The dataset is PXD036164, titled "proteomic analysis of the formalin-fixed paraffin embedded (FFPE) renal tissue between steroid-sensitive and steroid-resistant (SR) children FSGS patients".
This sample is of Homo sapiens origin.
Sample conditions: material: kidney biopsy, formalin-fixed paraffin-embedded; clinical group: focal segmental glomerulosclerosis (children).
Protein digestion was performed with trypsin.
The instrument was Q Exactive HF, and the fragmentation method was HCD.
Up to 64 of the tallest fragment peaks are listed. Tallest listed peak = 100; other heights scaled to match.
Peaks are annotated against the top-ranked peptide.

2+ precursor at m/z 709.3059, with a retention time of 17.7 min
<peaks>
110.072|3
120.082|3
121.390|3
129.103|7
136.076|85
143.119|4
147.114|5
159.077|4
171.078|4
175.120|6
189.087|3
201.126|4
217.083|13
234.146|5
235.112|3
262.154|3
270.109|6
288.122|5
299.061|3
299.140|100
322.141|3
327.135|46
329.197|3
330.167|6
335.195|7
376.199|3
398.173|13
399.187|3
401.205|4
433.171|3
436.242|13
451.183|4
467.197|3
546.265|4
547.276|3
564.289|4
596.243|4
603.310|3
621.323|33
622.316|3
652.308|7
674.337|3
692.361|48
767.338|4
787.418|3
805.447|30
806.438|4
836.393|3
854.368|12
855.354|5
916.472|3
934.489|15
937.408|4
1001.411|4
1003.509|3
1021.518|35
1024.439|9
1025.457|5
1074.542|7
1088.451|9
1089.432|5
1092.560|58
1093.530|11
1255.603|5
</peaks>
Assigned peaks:
  120.082 F immonium
  175.120 y1
  189.087 a2
  217.083 b2
  262.154 y2
  330.167 b3
  376.199 y3
  399.187 b4-H2O
  652.308 y5
  767.338 y6
  854.368 y7
  937.408 y8-CH4SO
  1001.411 y8
  1024.439 y9-CH4SO
  1088.451 y9
Putative peptide: TDISM[Oxidation]SDFENSR, 0.90
Mods: oxidation on M5
Formula: C56H88N16O25S
Theoretical neutral mass: 1416.5827 Da
Error: +10.2 ppm
Backbone bonds with an ion: 9 of 11
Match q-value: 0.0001
Probably co-isolated: YYASEIAGQTTSK (2+, m/z 709.85): y1 147.114, y2 234.146, b2 327.135, y3 335.195, b3 398.173, y4 436.242, y6 621.323, y7 692.361, y8 805.447, y9 934.489, y10 1021.518, y11 1092.560